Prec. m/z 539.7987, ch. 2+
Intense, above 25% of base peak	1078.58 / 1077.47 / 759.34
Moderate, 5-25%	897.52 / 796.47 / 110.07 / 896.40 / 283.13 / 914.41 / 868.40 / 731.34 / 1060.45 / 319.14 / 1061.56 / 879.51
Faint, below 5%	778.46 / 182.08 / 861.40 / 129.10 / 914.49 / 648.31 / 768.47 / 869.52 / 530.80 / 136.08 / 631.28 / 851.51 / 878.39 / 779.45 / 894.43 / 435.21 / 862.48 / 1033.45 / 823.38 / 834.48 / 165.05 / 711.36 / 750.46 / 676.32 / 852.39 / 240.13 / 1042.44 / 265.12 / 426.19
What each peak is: Y immonium = 136.08, y1 = 182.08, b2 = 240.13, y2-H2O = 265.12, y2 = 283.13, precursor-H2O++ = 530.80, y6 = 711.36, a7 = 768.47, b7-H2O = 778.46, b7-NH3 = 779.45, b7 = 796.47, a8 = 869.52, b8-H2O = 879.51, b8 = 897.52, precursor = 1078.58
Likeliest peptide: (pyro)-QKKKNSVTY
Probability correct: 99%
Cleavages seen: 4 of 8
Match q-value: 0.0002
Protein's organism: Homo sapiens

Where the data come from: Sampled organism(s): Homo sapiens. Conditions of this sample: material: primary tumor tissue (colon); clinical group: colorectal adenocarcinoma; extract: HLA class I peptides (W6/32 immunoprecipitation). No protease was added before measurement. The measurements were made on Orbitrap Ascend.